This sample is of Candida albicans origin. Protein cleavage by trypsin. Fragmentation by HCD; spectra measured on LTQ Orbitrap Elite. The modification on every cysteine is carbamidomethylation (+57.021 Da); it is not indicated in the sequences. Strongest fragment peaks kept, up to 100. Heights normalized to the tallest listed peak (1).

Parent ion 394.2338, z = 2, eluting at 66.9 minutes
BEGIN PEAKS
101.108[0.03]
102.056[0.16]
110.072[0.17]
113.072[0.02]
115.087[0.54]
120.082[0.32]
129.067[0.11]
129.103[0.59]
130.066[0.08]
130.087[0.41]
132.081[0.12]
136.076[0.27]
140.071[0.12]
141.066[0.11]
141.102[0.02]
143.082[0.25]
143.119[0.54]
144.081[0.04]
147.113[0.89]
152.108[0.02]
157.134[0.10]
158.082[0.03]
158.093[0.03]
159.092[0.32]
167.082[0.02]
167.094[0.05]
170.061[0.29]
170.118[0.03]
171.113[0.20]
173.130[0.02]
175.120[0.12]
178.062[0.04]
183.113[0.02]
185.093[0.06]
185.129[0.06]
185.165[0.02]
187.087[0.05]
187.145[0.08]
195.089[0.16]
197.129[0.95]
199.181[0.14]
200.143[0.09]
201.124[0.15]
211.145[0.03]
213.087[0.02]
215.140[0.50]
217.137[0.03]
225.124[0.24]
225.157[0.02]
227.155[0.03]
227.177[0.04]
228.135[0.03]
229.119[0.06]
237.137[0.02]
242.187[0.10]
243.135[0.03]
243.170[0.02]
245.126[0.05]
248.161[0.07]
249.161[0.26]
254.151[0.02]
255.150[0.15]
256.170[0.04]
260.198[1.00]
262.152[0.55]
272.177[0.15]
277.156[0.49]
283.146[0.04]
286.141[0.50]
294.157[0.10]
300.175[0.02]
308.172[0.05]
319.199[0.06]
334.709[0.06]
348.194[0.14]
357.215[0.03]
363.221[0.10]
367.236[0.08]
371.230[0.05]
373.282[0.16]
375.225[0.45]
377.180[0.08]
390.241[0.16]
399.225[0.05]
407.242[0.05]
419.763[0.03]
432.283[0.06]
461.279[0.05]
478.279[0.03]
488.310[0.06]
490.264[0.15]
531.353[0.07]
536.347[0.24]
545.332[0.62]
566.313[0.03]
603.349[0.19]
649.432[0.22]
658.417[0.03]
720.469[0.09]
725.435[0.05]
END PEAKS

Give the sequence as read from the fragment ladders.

With a charge of 2+, the precursor at m/z 394.2338 amounts to 786.453 Da as a neutral molecule.

Reading from the C-terminal end, the y series starts at water plus a proton (19.018):
y1 147.113: +128.095 = K
y2 260.198: +113.085 = L/I
y3 375.225: +115.027 = D
y4 488.310: +113.085 = L/I
y5 545.332: +57.022 = G
y6 658.417: +113.085 = L/I
Remainder from the last y ion to MH+: 129.04 = E

Record: peptide ELGIDLK, matched; mass 786.449 Da, calculated. The ladders do not distinguish L from I.

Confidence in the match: 0.99
Identified fragments:
- 101.108: K immonium
- 102.056: a1
- 129.103: y1-H2O
- 130.087: y1-NH3
- 147.113: y1
- 215.140: a2
- 225.124: b2-H2O
- 242.187: y2-H2O
- 243.135: b2
- 243.170: y2-NH3
- 260.198: y2
- 286.141: int(GID)
- 357.215: y3-H2O
- 375.225: y3
- 399.225: int(LGID)
- 488.310: y4
- 545.332: y5
- 658.417: y6